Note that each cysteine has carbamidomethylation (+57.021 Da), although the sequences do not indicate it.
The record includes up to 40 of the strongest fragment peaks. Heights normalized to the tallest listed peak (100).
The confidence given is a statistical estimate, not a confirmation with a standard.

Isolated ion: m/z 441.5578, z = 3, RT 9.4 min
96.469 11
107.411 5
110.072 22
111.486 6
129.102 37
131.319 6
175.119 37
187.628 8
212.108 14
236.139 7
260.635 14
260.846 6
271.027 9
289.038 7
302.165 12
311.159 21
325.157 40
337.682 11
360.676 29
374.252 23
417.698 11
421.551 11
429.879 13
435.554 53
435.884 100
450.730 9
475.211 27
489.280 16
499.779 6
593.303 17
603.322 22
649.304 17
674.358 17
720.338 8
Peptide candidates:
1. HREPEANDAKR (99%)
Modified residues: none
Chemical formula: C53H87N21O19
Monoisotopic mass: 1321.6487 Da
Precursor mass error: +2.2 ppm
Explained intensity: 79%
Bonds covered: 8 of 10
Taxon: Pristionchus pacificus
Neutral mass: 1321.652 Da
Stretches of unproven order: R2-E3, A9-K10
Peak identities: immonium H 110.072, y1 175.119, y3^2 187.628, b3^2 212.108, y4-H2O^2 236.139, b4^2 260.635, y5^2 302.165, b5^2 325.157, y6^2 337.682, b6^2 360.676, y3 374.252, b7^2 417.698, p-H2O^3 435.554, p-NH3^3 435.884, y8^2 450.730, b8^2 475.211, y4 489.280, y10^2 593.303, y5 603.322, b5 649.304, y6 674.358, b6 720.338

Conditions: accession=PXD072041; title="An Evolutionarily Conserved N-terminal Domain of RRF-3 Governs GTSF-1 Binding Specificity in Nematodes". The study covers Caenorhabditis briggsae and Pristionchus pacificus. The sample: material: whole animals (gravid adults); genotype: wild type; treatment: IgG control (rabbit IgG); time: adult; extract: immunoprecipitation. Digestion: trypsin. MS2 spectra: HCD, acquired on Q Exactive Plus.